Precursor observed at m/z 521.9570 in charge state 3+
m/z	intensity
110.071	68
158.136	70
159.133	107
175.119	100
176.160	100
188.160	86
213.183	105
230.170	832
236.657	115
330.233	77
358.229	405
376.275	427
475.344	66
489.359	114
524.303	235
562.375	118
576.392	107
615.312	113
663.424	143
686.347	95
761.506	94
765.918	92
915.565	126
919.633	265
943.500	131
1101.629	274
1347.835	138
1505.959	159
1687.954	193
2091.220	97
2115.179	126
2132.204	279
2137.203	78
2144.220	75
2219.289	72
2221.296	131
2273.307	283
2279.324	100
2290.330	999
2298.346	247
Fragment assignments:
376.275  y1+
489.359  y2+
576.392  y3+
663.424  y4+
358.229  b1+
615.312  b3+
686.347  b4+
330.233  a1+
230.170  whole tag
Hits:
* [TMT6plex]-QPC[Carbamidomethyl]ASQSSLK[TMT6plex] | 0.99
Elemental formula: C60[13C]8H116N16[15N]2O21S | Precursor error: -0.0 ppm | Matched intensity: 31% | Cleavages seen: 7 of 9 | Taxon: Homo sapiens | Neutral mass: 1562.849 Da | Order taken from the database: P2-C3, S5-Q6

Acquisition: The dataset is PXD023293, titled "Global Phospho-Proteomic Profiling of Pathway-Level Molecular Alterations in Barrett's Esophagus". Organism: Homo sapiens. Sample conditions: material: esophageal biopsy; multiplexed: Barrett's esophagus, paired adjacent normal and non-Barrett's control biopsies. enzyme=trypsin. Measured on Q Exactive HF-X. Peaks come from MaxQuant's processed lists, in which most multiply charged fragments are given as 1+.